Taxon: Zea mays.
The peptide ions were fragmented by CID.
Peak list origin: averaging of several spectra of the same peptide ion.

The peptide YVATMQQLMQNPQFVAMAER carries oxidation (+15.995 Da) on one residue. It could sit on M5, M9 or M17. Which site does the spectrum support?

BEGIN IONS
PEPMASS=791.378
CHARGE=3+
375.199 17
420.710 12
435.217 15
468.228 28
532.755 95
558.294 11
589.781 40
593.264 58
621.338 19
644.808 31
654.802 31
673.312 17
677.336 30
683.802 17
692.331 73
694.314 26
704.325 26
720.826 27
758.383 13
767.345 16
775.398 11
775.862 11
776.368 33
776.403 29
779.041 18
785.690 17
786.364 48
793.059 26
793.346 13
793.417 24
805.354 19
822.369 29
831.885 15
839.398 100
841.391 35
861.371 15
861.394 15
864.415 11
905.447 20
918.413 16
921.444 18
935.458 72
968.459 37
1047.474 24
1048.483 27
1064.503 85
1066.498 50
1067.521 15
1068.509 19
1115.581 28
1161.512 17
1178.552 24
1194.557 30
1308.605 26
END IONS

The modification must be on M17, not on M9, to fit y9 2+ at 532.755, y6 at 692.331 and y7 at 839.398. The assignment to M17 agrees with y9 2+ at 532.755, y7 at 839.398 and b8 at 935.458, while the assignment to M5 does not. Position of the modification: M17. Written out: YVATMQQLMQNPQFVAM[Oxidation]AER.

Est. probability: 99%
What each peak is: y3 +AER 375.20 | y5 +AM[Oxidation] 593.26 | y6 +V 692.33 | y7 +F 839.40 | y9 +PQ 1064.50 | y9 2+ 532.76 | y10 +N 1178.55 | y10 2+ 589.78 | y13 2+ +LMQ 775.86 | b4 435.22 | b6 +MQ 694.31 | b7 +Q 822.37 | b8 +L 935.46 | b9 +M 1066.50 | b10 +Q 1194.56 | b11 +N 1308.61 | y7-CH4SO 775.40 | y9-NH3 1047.47 | y10-NH3 1161.51 | y11-H2O 2+ 644.81 | y13-NH3 2+ 767.35 | b7-NH3 805.35 | b8-NH3 918.41 | b9-H2O 1048.48 | precursor-NH3 3+ 785.69